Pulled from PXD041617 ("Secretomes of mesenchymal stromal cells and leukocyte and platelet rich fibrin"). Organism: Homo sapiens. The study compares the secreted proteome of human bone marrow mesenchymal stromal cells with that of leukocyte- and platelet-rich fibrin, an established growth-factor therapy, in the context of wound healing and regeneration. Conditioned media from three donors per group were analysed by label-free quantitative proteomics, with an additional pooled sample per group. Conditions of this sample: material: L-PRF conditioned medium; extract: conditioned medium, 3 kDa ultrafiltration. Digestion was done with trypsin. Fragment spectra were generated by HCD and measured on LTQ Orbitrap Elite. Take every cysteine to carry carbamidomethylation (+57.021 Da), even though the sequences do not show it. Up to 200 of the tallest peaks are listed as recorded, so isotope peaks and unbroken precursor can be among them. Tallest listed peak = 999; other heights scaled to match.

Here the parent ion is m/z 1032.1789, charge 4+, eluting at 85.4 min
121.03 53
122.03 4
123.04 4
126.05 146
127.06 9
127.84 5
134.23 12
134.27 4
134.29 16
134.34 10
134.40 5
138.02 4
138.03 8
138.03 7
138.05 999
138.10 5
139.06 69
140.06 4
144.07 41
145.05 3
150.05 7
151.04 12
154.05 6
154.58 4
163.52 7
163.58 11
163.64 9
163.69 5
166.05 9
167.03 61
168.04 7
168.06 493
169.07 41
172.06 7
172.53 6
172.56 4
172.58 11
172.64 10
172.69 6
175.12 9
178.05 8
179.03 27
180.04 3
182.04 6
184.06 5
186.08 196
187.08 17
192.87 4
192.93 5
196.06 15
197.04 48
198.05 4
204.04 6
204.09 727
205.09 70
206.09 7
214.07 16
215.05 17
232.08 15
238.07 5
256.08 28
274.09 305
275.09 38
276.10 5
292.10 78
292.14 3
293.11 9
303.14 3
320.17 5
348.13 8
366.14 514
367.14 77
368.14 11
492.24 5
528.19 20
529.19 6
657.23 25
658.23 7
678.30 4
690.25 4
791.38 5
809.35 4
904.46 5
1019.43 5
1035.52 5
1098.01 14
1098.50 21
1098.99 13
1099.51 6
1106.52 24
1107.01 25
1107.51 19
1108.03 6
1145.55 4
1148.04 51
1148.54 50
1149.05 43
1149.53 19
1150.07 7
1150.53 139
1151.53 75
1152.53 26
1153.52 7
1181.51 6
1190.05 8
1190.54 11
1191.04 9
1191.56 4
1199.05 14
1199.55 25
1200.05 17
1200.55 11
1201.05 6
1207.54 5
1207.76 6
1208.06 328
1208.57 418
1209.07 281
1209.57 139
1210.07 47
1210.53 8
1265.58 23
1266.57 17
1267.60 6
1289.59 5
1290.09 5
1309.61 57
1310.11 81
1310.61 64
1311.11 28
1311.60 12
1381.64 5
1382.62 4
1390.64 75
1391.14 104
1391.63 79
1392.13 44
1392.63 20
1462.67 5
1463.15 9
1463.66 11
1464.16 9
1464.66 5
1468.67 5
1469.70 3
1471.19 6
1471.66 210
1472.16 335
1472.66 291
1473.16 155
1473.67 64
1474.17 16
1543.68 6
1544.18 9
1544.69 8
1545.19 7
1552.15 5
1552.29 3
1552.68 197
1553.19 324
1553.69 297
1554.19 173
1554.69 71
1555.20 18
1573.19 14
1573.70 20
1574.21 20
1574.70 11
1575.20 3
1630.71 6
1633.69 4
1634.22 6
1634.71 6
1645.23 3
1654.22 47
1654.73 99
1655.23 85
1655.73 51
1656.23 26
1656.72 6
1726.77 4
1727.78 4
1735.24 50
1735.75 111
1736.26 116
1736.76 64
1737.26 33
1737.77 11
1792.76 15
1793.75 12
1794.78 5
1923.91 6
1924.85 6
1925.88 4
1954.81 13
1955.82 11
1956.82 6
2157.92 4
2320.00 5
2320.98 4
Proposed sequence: unidentified
Neutral mass: 4124.686 Da